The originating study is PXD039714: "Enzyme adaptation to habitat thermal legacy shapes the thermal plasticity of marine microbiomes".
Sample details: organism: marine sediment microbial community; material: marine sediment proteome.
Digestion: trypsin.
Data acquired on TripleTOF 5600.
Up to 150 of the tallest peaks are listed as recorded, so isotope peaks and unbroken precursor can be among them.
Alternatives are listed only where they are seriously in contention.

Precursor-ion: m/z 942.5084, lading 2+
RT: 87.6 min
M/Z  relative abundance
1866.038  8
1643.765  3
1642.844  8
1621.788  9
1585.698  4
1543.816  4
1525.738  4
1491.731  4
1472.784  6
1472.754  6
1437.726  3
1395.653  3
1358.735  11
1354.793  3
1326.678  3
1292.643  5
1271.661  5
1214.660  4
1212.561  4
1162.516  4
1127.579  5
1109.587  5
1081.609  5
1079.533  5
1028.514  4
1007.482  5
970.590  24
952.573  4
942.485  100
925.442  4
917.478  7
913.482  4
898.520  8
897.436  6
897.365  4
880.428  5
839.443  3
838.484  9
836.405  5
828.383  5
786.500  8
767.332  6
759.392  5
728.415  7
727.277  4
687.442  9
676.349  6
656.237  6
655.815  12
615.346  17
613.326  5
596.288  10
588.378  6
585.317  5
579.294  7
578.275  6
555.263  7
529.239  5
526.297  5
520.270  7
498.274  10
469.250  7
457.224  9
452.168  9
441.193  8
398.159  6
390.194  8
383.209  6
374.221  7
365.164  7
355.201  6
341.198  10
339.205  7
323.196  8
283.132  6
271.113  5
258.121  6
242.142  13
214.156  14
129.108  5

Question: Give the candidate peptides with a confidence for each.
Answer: QIVANSGDEPSVVVDKVK
Match confidence: 0.99

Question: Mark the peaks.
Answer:
588.378  y5
687.442  y6
786.500  y7
970.590  y9
1214.660  y11
1271.661  y12
1358.735  y13
1472.754  y14
1543.816  y15
1642.844  y16
526.297  b5
613.326  b6
952.573  y9-H2O
1081.609  y10-H2O
1621.788  b16-NH3
214.156  a2

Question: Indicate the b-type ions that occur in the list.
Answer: b5 and b6.

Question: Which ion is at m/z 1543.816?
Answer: The m/z 1543.816 peak is y15, meaning the last 15 residues (ANSGDEPSVVVDKVK), charge 1+.

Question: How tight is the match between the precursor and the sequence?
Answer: The calculated m/z is 942.5073, so the error is +1.2 ppm.

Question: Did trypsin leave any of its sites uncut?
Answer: 1, namely after K16.